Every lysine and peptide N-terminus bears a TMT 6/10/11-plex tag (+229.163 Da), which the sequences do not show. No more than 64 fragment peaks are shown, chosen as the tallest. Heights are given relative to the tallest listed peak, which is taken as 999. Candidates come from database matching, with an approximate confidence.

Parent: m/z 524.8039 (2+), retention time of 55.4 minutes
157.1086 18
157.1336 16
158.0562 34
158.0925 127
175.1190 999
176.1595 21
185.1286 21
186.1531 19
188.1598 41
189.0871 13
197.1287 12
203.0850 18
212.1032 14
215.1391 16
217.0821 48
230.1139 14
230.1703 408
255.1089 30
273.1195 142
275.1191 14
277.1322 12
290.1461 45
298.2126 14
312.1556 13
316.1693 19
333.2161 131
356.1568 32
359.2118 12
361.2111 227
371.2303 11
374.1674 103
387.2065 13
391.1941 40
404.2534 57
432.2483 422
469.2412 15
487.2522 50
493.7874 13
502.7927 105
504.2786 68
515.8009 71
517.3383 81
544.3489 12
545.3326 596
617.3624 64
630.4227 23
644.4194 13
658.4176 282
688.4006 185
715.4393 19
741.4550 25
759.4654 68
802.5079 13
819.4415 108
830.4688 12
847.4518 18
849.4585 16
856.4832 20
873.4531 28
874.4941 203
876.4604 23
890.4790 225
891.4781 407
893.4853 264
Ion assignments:
* 175.1190 = y1+
* 545.3326 = b3+
* 432.2483 = b2+
* 230.1703 = intact tag
* 658.4176 = b4+
* 361.2111 = b1+
* 874.4941 = b6+
* 688.4006 = y6+
* 273.1195 = y2-NH3+
* 333.2161 = a1+
* 158.0925 = y1-NH3+
* 374.1674 = y3-NH3+
* 517.3383 = a3+
* 515.8009 = parent-H2O++
* 504.2786 = y4+
* 759.4654 = b5+
* 617.3624 = y5+
* 404.2534 = a2+
* 487.2522 = y4-NH3+
* 217.0821 = internal TD
* 290.1461 = y2+
* 391.1941 = y3+
* 741.4550 = b5-H2O+
* 630.4227 = a4+
* 185.1286 = internal AI
* 856.4832 = b6-H2O+
* 157.1086 = y1-H2O+
* 215.1391 = internal LT
* 157.1336 = internal AI-CO
* 298.2126 = internal AIL
* 189.0871 = internal TD-CO
* 197.1287 = internal LT-H2O
Ranked matches:
1) MAILTDR (0.99)
Precursor mass error: -1.6 ppm; Share of listed intensity explained: 74%; Source protein: Alpha-mannosidase (LManII, Q8IPB7)

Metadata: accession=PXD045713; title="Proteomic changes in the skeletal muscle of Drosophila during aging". In terms of species, the sample is from Drosophila melanogaster. Sample details: run type: fraction series; strain: w1118; material: thorax (skeletal muscle), male; mixed conditions: age 1 week and 8 weeks; fraction: 1. The digest was prepared with trypsin. Fragmentation by HCD; spectra measured on Orbitrap Fusion.